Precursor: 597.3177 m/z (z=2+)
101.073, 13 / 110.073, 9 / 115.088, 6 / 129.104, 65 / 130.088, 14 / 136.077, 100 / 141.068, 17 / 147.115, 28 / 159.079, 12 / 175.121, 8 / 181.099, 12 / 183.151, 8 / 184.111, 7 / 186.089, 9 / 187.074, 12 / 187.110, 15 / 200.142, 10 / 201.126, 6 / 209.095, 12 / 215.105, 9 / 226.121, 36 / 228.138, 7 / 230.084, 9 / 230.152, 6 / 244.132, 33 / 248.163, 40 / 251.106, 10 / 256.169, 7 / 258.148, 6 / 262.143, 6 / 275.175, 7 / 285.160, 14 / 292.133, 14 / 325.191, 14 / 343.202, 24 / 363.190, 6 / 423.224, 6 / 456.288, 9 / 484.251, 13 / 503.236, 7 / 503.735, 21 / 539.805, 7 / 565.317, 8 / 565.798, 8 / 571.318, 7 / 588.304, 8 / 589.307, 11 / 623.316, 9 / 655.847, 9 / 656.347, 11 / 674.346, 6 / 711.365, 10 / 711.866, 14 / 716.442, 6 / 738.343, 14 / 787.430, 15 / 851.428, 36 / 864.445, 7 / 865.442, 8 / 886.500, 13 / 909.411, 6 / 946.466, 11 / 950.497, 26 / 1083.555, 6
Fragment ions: 147.12 y1, 248.16 y2, 363.19 y3, 623.32 y5, 738.34 y6, 851.43 y7, 950.50 y8, 539.81 y9++, 244.13 b2, 343.20 b3, 456.29 b4, 571.32 b5, 946.47 b8, 129.10 y1-H2O, 130.09 y1-NH3, 230.15 y2-H2O, 674.35 y6-CH4SO, 787.43 y7-CH4SO, 886.50 y8-CH4SO, 226.12 b2-H2O, 325.19 b3-H2O, 565.32 prec-CH4SO++, 588.30 prec-H2O++
Top hit: DKVLDM[Oxidation]IDTK (prob. 0.99)
Elemental formula: C50H88N12O19S
Monoisotopic mass: 1192.6009 Da
Precursor mass error: +16.7 ppm
Matched intensity: 47%
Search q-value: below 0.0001
Source protein: Deoxynucleoside kinase (KII88_08805, A0AB35G183)
Position in protein: 198-207
Species: Leuconostoc gelidum
Neutral mass: 1192.621 Da

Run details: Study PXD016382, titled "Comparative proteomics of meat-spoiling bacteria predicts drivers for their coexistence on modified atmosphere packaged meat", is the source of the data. Sample details: material: bacterial cells; medium: meat simulation medium; time: exponential growth phase. Cleavage enzyme: trypsin. The peptide ions were fragmented by HCD; the mass spectrometer was Q Exactive HF-X.